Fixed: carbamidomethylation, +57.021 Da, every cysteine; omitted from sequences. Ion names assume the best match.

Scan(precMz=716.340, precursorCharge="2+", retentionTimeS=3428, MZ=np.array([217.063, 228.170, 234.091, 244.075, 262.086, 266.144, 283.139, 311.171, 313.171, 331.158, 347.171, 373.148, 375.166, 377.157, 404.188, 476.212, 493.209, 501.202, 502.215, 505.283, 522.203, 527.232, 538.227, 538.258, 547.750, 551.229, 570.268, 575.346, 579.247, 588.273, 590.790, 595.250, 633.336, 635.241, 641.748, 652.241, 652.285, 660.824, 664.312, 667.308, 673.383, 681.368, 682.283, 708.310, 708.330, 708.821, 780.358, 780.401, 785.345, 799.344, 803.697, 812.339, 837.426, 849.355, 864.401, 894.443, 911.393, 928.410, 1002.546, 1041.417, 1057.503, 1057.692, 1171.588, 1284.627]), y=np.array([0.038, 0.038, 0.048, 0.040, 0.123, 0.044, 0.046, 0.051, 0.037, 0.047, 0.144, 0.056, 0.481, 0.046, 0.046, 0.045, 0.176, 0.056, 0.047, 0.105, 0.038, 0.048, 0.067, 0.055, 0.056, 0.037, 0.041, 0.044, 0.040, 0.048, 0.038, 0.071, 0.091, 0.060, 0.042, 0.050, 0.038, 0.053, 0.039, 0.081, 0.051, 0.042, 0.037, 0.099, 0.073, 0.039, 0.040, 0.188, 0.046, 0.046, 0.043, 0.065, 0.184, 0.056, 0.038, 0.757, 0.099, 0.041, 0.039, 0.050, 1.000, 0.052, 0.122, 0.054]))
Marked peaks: y4 505.283; y5 +Q 633.336; y6 +F 780.401; y7 +G 837.426; y8 +G 894.443; y9 +Y 1057.503; y11 +NI 1284.627; b2 +M(+15.99)N 262.086; b3 +I 375.166; b4 +Y 538.227; b5 +G 595.250; b6 +G 652.285; b7 +F 799.344; y2-H2O 228.170; b2-H2O 244.075; b3-CH4SO 311.171; b6-CH4SO 588.273; b6-NH3 635.241; a2 234.091; a3 347.171; int FQQ 404.188
Rank 1: M(+15.99)NIYGGFQQMVK, very high, 99%
Calculated monoisotopic mass: 1430.6686 Da
Share of listed intensity explained: 61%
Protein: Mitochondrial adenyl nucleotide antiporter SLC25A24 (SLC25A24, A5PJZ1)
Residues the ladder does not order: Q9-K12

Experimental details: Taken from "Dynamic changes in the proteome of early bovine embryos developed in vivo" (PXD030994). The material is from Bos taurus. Recorded for this sample: strain: Holstein (donor dams); material: pooled embryos; setting: developed in vivo; time: 8-12 cell stage. Enzyme used for proteolysis: trypsin. Acquisition was done on timsTOF Pro.